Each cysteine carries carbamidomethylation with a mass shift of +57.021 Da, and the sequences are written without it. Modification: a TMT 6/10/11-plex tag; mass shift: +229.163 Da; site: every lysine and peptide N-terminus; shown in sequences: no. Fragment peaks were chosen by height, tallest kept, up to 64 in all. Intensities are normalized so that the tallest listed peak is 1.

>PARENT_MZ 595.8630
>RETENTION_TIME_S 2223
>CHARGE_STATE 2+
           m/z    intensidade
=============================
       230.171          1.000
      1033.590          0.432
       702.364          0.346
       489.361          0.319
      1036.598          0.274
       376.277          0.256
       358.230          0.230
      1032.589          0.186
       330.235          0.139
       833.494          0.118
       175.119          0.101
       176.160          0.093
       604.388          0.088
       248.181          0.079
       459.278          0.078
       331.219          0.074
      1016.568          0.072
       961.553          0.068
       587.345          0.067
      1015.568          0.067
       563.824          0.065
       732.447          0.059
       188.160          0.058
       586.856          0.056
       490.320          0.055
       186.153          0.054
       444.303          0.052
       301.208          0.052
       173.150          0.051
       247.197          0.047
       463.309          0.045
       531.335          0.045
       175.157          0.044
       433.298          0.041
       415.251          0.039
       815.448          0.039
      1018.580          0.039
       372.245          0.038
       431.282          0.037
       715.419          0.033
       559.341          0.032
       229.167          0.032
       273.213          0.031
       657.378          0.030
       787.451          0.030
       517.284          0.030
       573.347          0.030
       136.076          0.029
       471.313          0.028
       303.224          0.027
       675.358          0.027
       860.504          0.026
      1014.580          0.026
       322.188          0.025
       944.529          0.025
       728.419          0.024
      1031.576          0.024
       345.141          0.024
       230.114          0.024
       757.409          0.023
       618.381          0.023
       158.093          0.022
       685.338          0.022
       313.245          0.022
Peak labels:
  230.171 cleaved tag
  273.213 a1
  301.208 b1
  372.245 b2
  376.277 y1
  463.309 y2
  471.313 b3
  586.856 prec-18(2+)
  587.345 prec-17(2+)
  728.419 b6
  787.451 a7
  815.448 b7
Top candidate: AAVAADSK, 65%

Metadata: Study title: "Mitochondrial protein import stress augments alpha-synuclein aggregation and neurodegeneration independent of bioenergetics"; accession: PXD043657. Biological source: Mus musculus. Experimental condition: material: spinal cord, Triton X-100 insoluble fraction; extract: 0.5% Triton X-100 insoluble fraction. Protein cleavage by trypsin. The experiment used Orbitrap Fusion Lumos as its mass spectrometer.